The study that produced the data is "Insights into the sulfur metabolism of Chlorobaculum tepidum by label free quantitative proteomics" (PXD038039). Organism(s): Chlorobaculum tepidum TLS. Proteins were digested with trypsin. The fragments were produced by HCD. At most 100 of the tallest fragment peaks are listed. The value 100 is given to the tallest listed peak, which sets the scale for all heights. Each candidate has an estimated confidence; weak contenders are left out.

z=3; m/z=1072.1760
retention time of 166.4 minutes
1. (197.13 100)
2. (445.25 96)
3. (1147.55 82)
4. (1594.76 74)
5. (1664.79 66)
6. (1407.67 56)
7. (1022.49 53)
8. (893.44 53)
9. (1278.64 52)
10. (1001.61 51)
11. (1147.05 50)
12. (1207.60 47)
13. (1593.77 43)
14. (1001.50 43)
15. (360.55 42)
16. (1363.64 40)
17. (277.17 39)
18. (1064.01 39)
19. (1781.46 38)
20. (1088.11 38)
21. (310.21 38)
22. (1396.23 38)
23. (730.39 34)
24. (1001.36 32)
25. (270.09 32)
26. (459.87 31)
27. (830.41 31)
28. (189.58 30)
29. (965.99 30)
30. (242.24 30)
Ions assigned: y4 = 445.25 | y7 +LGD = 730.39 | y8 +Y = 893.44 | y9 +E = 1022.49 | y11 +GK = 1207.60 | y12 +A = 1278.64 | y13 +E = 1407.67 | y14 +W = 1593.77 | y15 +A = 1664.79 | y21 2+ = 1147.05 | internal PVL = 310.21 | y21 2+ iso1 = 1147.55 | y14 iso1 = 1594.76
ID: GYPVLYNDPAMTDLAWEAGKEYLGDGNVR, 0.90
PTMs: none | Chemical formula: C144H212N36O46S | Mass error: -0.5 ppm | Explained intensity: 52% | From protein: Peptidase, M20/M25/M40 family (CT1052, Q8KDJ8) | Location: 311-339 | Neutral mass: 3213.506 Da